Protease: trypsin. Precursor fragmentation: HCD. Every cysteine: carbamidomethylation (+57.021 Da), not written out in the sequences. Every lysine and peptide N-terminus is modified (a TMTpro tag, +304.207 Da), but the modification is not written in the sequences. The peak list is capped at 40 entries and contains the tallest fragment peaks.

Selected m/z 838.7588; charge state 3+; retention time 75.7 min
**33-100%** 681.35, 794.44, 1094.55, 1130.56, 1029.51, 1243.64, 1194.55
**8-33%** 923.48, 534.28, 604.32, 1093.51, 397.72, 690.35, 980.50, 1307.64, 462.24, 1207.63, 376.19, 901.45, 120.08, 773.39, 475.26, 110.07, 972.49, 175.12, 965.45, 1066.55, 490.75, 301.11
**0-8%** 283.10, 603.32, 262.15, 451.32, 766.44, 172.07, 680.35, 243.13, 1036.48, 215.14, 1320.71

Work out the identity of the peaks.
175.12: y1 +R
262.15: y2 +S
376.19: y3 +N
475.26: y4 +V
603.32: y5 +Q
690.35: y6 +S
965.45: y8 +QM[Oxidation]
1036.48: y9 +A
1093.51: y10 +G
1194.55: y11 +T
1307.64: y12 +I
534.28: b3 +GGD
681.35: b4 +F
794.44: b5 +L
923.48: b6 +E
980.50: b7 +G
1094.55: b8 +N
1207.63: b9 +I
1320.71: b10 +I
773.39: y7-CH4SO
901.45: y8-CH4SO
972.49: y9-CH4SO
1029.51: y10-CH4SO
1130.56: y11-CH4SO
1243.64: y12-CH4SO
766.44: a5
1066.55: a8
172.07: int. GN
215.14: int. IT
243.13: int. LE
283.10: int. EGN-H2O
301.11: int. EGN
120.08: imm(F)

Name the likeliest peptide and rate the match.
- GGDFLEGNIITGAQM[Oxidation]SQVNSR: 99%

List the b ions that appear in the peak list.
b3, b4, b5, b6, b7, b8, b9 and b10.

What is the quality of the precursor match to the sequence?
Compared with the calculated m/z (838.7574), the error amounts to +1.6 ppm.

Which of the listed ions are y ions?
y1, y2, y3, y4, y5, y6, y8, y9, y10, y11 and y12.

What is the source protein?
Peroxisomal acyl-coenzyme A oxidase 1 (Acox1, Q9R0H0, Mus musculus), residues 571 to 591; number of other genes with the same peptide: 1.